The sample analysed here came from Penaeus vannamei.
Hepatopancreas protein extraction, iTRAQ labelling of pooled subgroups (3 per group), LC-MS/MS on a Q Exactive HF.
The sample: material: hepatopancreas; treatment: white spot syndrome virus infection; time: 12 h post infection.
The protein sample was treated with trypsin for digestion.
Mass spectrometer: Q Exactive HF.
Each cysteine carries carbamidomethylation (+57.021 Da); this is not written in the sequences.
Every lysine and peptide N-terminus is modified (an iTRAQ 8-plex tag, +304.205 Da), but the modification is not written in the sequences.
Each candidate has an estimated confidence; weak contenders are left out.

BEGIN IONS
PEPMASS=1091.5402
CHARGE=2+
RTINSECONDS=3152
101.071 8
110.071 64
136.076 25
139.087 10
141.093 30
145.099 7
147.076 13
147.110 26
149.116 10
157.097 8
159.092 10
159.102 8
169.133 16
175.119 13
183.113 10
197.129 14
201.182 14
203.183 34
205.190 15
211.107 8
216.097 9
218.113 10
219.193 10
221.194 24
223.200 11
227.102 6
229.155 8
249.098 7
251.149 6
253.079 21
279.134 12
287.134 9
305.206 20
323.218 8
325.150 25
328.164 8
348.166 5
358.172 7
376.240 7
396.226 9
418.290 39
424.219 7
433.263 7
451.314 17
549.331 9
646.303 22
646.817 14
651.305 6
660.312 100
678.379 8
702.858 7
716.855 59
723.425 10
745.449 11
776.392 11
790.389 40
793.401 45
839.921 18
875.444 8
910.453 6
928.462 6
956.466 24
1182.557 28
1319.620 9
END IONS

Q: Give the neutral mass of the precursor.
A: Taking the proton mass 1.00728 off the m/z and then multiplying by 2 gives 2181.066 Da.

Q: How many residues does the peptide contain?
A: The peptide is 16 residues long.

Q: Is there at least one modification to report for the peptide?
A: None.

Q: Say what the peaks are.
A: 101.07 Q immonium | 110.07 H immonium | 136.08 Y immonium | 147.08 y1 | 216.10 SQ internal | 218.11 y2 | 227.10 PE internal | 251.15 HL internal | 287.13 ASQ internal | 358.17 ASQA internal | 418.29 b1 | 549.33 b2 | 651.31 b8-H2O²⁺ | 660.31 b8²⁺ | 678.38 b3 | 716.86 b9²⁺ | 790.39 b10²⁺ | 793.40 b4 | 839.92 b11²⁺ | 875.44 b12²⁺ | 956.47 b5 | 1182.56 b7 | 1319.62 b8

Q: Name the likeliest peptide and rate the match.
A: LMEDYPEHLFVASQAQ (confidence 99%)

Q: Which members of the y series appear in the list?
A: y1 and y2.

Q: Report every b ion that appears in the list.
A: b1, b2, b3, b4, b5, b7, b8, b9, b10, b11 and b12.

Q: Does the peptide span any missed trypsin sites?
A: No missed cleavages.

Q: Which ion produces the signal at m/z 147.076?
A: The peak at m/z 147.076 belongs to y1, i.e. the last residue (Q), charge 1+.